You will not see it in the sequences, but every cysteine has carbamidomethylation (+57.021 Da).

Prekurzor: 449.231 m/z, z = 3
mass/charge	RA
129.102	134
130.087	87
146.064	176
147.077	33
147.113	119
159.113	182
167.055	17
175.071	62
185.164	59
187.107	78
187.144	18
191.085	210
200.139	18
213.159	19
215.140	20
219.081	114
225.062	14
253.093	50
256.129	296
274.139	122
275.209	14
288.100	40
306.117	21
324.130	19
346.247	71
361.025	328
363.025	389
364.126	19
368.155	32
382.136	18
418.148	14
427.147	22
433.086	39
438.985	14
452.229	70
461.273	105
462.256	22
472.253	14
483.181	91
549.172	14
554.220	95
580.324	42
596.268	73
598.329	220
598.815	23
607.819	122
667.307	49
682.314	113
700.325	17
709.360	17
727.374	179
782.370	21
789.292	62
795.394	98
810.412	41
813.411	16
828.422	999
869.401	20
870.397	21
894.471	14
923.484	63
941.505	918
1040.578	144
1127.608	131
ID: MSSVITEHDAKK, probability 99%
PTMs: none | Chemical formula: C56H96N16O20S | Backbone bonds with an ion: 11 of 11 | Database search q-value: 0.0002 | Species: Trichoplusia ni | Neutral mass: 1344.671 Da | Residues whose order the peaks leave open: none
Annotated peaks: 129.102 = y1-H2O; 130.087 = y1-NH3; 147.077 = internal-SS-CO; 147.113 = y1; 159.113 = internal-SV-CO; 175.071 = internal-SS; 185.164 = internal-VI-CO; 187.107 = internal-SV; 187.144 = internal-IT-CO; 191.085 = a2; 200.139 = internal-AK; 213.159 = internal-VI; 215.140 = internal-IT; 219.081 = b2; 253.093 = internal-HD; 256.129 = internal-SSV-H2O; 274.139 = internal-SSV; 275.209 = y2; 288.100 = b3-H2O; 324.130 = internal-HDA; 346.247 = y3; 364.126 = internal-EHD-H2O; 368.155 = internal-TEH; 382.136 = internal-EHD; 452.229 = internal-HDAK; 461.273 = y4; 462.256 = y8-H2O++; 580.324 = y5-H2O; 598.329 = y5; 598.815 = y11-H2O++; 607.819 = y11++; 709.360 = y6-H2O; 727.374 = y6; 810.412 = y7-H2O; 828.422 = y7; 941.505 = y8; 1040.578 = y9; 1127.608 = y10

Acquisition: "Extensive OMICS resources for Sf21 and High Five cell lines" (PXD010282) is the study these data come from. Species listed for the study: Spodoptera frugiperda and Trichoplusia ni. Digest: trypsin. These are deconvoluted peaks, so an ion of higher charge, the precursor included, can appear at its 1+ m/z.